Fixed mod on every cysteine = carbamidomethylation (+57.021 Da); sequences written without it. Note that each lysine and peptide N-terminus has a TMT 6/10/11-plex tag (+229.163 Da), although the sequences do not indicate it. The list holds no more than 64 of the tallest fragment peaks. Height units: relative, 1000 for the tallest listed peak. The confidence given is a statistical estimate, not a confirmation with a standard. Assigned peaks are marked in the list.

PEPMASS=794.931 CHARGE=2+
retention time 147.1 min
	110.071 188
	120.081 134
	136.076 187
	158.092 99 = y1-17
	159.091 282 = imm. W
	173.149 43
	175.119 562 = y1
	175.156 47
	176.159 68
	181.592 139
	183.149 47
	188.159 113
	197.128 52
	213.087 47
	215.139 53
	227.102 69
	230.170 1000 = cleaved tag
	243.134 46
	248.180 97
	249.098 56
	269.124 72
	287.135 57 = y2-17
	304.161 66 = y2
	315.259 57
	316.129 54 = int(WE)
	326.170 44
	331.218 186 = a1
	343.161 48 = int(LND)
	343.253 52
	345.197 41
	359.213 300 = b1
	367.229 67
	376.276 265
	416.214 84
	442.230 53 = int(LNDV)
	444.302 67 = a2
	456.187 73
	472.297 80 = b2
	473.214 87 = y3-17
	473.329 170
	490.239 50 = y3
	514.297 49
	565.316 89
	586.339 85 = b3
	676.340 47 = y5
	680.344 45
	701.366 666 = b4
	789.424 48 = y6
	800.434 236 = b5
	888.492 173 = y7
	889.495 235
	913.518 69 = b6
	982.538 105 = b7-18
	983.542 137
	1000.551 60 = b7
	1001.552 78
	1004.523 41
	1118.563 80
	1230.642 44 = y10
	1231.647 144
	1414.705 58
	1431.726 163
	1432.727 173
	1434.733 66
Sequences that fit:
- ELNDVISVWER [near certain, 99%]
PTMs: only the fixed ones
Matched intensity: 55%
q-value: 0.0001
From protein: Golgin A4 (GOLGA4, A0A0B8RZJ6)
Residues: 1058-1068
Species: Sus scrofa
Residues the ladder does not order: none

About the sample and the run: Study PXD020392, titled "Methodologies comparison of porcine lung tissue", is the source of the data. Material from Sus scrofa domesticus was analysed. Conditions of this sample: material: lung tissue; tmt mix: control and hydrogen sulfide inhalation lung samples; fraction: fraction 4. Proteolytic enzyme: trypsin. Mass spectrometer Orbitrap Fusion Lumos, fragmentation HCD.